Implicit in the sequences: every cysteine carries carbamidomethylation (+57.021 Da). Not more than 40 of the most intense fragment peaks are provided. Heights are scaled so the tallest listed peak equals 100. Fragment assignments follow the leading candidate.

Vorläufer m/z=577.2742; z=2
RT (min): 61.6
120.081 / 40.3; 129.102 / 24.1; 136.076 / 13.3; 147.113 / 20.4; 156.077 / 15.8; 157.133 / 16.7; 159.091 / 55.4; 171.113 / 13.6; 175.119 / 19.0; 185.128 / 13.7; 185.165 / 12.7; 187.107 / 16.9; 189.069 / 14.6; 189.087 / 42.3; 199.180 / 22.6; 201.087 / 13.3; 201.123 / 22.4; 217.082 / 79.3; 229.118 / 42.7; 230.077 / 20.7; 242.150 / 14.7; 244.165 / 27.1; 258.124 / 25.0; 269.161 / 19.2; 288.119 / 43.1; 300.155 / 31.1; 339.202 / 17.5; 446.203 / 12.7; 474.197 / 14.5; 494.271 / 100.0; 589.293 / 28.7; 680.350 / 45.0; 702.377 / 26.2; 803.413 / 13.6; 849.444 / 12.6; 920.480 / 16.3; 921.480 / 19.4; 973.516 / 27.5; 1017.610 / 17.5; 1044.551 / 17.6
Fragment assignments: 156.077 is y1, 269.161 is y2, 494.271 is y4, 680.350 is y5, 217.082 is b2, 288.119 is b3, 474.197 is b4, 189.087 is a2, 446.203 is a4, 339.202 is internal PQL, 159.091 is imm. W
Call: SEAWWPQLH
Confidence in the match: 0.99
Other possibilities: none found
Theoretical neutral mass: 1152.5352 Da | Bonds covered: 6 of 8 | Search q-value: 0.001 | Measured neutral mass: 1152.534 Da | Cleavage: one end was not made by the enzyme

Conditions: The origin of the sample is Escherichia coli. Conditions of this sample: material: cells; medium: M9 minimal medium with glucose; extract: TCA-acetone protein extract, FASP tryptic digest; treatment: 13C-glucose labelling; dose: 5% 13C atom abundance. The sample was digested using trypsin. Acquired on Orbitrap Fusion with HCD.